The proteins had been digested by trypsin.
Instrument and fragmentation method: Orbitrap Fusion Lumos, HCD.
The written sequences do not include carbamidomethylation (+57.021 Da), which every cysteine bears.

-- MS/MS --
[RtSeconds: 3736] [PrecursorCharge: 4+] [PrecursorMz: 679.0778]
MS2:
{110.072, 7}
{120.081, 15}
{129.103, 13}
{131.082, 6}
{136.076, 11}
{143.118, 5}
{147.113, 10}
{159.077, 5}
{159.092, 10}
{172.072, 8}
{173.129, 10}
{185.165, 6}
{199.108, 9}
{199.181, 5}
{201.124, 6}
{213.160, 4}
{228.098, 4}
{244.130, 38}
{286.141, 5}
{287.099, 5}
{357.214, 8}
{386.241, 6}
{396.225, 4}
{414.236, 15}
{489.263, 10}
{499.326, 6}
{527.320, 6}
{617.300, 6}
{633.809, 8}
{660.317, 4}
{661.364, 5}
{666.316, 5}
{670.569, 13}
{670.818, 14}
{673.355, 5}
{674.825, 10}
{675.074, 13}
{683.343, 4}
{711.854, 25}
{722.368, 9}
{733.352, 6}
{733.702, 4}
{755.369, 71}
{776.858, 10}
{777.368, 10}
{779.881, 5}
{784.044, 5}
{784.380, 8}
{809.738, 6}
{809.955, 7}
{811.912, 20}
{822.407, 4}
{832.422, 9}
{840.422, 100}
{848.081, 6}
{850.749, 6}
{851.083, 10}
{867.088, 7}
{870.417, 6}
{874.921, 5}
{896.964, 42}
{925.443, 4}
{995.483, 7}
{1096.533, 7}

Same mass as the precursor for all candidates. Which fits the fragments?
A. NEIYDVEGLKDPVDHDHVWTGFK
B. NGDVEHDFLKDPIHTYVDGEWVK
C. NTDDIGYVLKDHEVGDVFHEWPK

NGDVEHDFLKDPIHTYVDGEWVK, option B.

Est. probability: 0.99
Annotation: 120.081 Imm-F; 675.074 prec-NH3⁴⁺ iso1; 129.103 y1-H2O; 136.076 Imm-Y; 147.113 y1; 674.825 prec-NH3⁴⁺; 159.092 Imm-W; 832.422 y7; 722.368 y12²⁺; 172.072 b2; 357.214 internal LKD; 995.483 y8; 867.088 y22³⁺; 1096.533 y9; 110.072 Imm-H; 848.081 y21³⁺; 809.738 y20³⁺; 733.352 y6; 617.300 y10²⁺; 287.099 b3; 779.881 y13²⁺; 733.702 y18³⁺